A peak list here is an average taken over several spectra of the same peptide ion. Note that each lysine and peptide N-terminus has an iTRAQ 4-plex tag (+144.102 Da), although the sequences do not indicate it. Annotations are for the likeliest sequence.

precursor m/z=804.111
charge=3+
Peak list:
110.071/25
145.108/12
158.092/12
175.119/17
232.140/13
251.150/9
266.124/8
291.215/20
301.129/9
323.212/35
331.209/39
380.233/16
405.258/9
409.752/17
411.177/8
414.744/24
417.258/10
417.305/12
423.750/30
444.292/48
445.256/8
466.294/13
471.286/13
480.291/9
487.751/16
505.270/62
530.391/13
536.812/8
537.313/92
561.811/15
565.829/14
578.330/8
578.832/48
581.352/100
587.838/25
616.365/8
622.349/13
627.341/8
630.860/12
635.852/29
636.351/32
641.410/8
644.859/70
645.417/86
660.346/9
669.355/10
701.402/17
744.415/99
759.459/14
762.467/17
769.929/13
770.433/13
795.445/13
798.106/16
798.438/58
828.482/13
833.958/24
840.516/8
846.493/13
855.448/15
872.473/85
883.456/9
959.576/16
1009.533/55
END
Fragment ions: 175.119 -> y1 +R | 232.140 -> y2 +G | 331.209 -> y3 +V | 444.292 -> y4 +I | 581.352 -> y5 +H | 744.415 -> y6 +Y | 872.473 -> y7 +Q | 1009.533 -> y8 +H | 505.270 -> y8++ | 561.811 -> y9++ +I | 669.355 -> y11++ +TN | 883.456 -> y15++ | 417.305 -> b1 +K | 530.391 -> b2 +I | 645.417 -> b3 +D | 323.212 -> b3++ | 759.459 -> b4 +N | 380.233 -> b4++ | 846.493 -> b5 +S | 423.750 -> b5++ | 959.576 -> b6 +L | 480.291 -> b6++ | 537.313 -> b7++ +N | 587.838 -> b8++ +T | 644.859 -> b9++ +N | 701.402 -> b10++ +I | 769.929 -> b11++ +H | 833.958 -> b12++ +Q | 158.092 -> y1-NH3 | 855.448 -> y7-NH3 | 660.346 -> y11-H2O++ | 828.482 -> b5-H2O | 414.744 -> b5-H2O++ | 471.286 -> b6-H2O++ | 578.832 -> b8-H2O++ | 635.852 -> b9-H2O++ | 636.351 -> b9-NH3++ | 798.106 -> parent-H2O+++ | 798.438 -> parent-NH3+++ | 251.150 -> int IH | 266.124 -> int HQ | 301.129 -> int YH | 110.071 -> imm H | 145.108 -> tag ion | 770.433 -> b11++ iso1
Candidate peptides:
  KIDNSLNTNIHQYHIVGR (firm)
Monoisotopic mass: 2409.3121 Da; Matched intensity: 86%; Stretches of unproven order: none

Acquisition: Species: Plasmodium falciparum. MS2 fragmentation method: HCD.